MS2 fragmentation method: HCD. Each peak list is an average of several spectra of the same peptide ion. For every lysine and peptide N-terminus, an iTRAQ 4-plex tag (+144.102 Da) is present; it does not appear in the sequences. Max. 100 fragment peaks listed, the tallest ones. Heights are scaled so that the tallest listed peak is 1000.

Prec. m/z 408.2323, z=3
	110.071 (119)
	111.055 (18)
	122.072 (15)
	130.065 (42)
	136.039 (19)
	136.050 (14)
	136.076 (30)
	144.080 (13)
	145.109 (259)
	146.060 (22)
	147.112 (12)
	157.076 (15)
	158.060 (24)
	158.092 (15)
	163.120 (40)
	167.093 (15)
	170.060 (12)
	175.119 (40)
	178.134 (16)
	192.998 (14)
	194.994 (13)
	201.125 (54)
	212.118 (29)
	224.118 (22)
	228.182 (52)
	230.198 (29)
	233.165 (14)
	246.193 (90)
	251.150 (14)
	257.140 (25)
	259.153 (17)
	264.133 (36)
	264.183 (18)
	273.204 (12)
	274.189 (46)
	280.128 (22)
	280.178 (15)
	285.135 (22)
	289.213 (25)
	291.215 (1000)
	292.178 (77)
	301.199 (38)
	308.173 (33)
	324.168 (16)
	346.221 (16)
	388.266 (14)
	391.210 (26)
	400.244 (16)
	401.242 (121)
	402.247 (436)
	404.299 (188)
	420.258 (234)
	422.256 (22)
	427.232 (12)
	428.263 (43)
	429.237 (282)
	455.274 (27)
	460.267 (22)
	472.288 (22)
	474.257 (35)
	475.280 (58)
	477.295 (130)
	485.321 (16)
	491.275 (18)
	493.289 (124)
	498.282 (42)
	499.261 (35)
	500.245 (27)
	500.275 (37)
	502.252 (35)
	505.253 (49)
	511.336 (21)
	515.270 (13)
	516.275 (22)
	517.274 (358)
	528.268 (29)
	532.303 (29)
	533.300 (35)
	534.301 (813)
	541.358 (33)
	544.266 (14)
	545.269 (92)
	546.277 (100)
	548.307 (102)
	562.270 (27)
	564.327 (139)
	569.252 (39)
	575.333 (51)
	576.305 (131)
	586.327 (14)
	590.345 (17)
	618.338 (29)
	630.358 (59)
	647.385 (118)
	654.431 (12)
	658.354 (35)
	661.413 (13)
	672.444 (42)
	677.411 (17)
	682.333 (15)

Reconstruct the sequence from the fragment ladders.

Neutral mass 1221.675 Da (precursor m/z 408.2323, 3+).

From a start of water plus a proton (19.018), the y ions read from the C-terminal end:
y1 291.215: +272.197 = K(+144.10)
y2 420.258: +129.043 = E
y3 534.301: +114.043 = N
y4 647.385: +113.084 = L/I
What remains between the final y ion and the whole peptide (MH+)? 575.30 = residues left unassigned

From a start of one proton (1.007), the b ions read from the N-terminal end:
b1 292.178: +291.171 = F with the terminal +144.10
b2 429.237: +137.059 = H
b3 576.305: +147.068 = F

The match is FHFINEK (calculated mass 1221.675 Da). Note that the steps do not separate L from I.

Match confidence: 99%
Fragment annotation:
291.22,y1
534.30,y3
402.25,y2-18
517.27,y3-17
429.24,b2
145.11,tag ion
420.26,y2
576.31,b3
401.24,a2
110.07,immonium H
647.39,y4
548.31,a3
292.18,b1
630.36,y4-17
274.19,y1-17
257.14,internal-HF-28
285.14,internal-HF
264.18,a1
273.20,y1-18